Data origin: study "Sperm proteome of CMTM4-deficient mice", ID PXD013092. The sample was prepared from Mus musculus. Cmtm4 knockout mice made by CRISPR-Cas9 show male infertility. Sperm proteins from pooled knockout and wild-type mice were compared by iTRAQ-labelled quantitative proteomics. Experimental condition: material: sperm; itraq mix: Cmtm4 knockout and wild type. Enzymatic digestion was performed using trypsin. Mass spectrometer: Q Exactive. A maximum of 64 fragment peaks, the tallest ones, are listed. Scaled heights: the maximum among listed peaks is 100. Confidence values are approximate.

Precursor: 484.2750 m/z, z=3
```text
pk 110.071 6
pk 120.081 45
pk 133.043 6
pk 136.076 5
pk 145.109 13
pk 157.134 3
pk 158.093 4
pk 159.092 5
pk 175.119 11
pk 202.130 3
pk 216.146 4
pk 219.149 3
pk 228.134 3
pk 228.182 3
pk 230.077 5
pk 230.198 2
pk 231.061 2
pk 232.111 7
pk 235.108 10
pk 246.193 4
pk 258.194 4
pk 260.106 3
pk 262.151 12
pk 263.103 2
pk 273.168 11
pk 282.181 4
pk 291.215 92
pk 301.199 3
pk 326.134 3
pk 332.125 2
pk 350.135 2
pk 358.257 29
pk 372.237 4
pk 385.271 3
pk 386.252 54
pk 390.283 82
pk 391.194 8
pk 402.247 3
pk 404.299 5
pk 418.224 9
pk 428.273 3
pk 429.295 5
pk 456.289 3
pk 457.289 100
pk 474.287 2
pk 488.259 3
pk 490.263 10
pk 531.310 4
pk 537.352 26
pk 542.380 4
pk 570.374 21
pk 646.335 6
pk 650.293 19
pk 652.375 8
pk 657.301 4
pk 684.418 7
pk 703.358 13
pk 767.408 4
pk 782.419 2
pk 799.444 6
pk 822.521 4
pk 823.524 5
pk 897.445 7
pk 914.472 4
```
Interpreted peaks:
| m/z | ion |
|---|---|
| 120.081 | F immonium |
| 145.109 | intact tag |
| 216.146 | b1+ |
| 228.134 | int LN |
| 230.077 | int ND |
| 231.061 | int DN[Deamidated] |
| 235.108 | int N[Deamidated]F-CO |
| 263.103 | int N[Deamidated]F |
| 273.168 | b2+ |
| 291.215 | y1+ |
| 358.257 | a3+ |
| 386.252 | b3+ |
| 390.283 | y2+ |
| 429.295 | a4+ |
| 457.289 | b4+ |
| 537.352 | y3+ |
| 542.380 | a5+ |
| 570.374 | b5+ |
| 652.375 | y4+ |
| 684.418 | b6+ |
| 767.408 | y5+ |
| 782.419 | b7-NH3+ |
| 799.444 | b7+ |
| 897.445 | b8-NH3+ |
| 914.472 | b8+ |
Top candidate: [iTRAQ4plex]-AGIALNDN[Deamidated]FVK[iTRAQ4plex]
Conf.: very strong
Modifications: an iTRAQ 4-plex tag on the N-terminus, deamidation on N8 and an iTRAQ 4-plex tag on K11
Share of listed intensity explained: 73%
Backbone bonds with an ion: 10 of 10
Precursor neutral mass: 1449.803 Da
Residues the ladder does not order: none